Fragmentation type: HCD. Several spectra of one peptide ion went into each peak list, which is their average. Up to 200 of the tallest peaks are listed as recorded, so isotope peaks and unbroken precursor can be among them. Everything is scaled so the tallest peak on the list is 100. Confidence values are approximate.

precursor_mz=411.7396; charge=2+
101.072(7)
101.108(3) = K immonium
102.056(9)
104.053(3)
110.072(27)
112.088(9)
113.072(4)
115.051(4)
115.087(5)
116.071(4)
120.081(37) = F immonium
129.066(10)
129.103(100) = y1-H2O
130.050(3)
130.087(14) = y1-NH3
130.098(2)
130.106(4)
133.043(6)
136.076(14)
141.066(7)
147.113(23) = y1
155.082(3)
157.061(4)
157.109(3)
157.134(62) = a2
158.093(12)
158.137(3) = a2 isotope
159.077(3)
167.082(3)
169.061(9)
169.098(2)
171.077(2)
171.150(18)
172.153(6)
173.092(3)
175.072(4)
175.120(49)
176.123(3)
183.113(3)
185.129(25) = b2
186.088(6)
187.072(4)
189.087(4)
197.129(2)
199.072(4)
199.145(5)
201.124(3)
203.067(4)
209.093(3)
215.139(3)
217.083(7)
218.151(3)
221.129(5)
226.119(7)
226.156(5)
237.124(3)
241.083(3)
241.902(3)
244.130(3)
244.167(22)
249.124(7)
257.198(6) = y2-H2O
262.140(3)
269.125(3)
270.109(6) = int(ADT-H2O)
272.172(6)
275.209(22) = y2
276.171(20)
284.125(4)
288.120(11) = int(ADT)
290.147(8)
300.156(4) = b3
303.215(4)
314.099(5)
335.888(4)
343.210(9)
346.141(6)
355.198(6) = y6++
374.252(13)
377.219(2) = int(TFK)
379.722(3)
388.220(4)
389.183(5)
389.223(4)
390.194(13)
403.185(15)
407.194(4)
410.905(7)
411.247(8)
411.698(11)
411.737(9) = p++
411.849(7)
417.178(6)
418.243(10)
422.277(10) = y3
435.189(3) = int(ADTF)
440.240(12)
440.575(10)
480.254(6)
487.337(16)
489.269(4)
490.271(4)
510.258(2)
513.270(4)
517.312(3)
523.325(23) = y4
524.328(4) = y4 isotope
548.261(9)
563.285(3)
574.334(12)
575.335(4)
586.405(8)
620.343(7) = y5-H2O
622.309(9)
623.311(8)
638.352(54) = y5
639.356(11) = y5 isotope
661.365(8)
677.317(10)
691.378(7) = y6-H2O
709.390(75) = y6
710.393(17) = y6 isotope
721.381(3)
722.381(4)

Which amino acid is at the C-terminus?
Lysine [K].

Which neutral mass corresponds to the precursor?
The expression (m/z − 1.00728) × 2 evaluates to 821.465 Da.

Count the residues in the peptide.
Residues: 7.

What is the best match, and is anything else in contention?
LADTFKK [99%]

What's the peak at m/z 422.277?
It is y3 at m/z 422.277: the last 3 residues (FKK), charge 1+.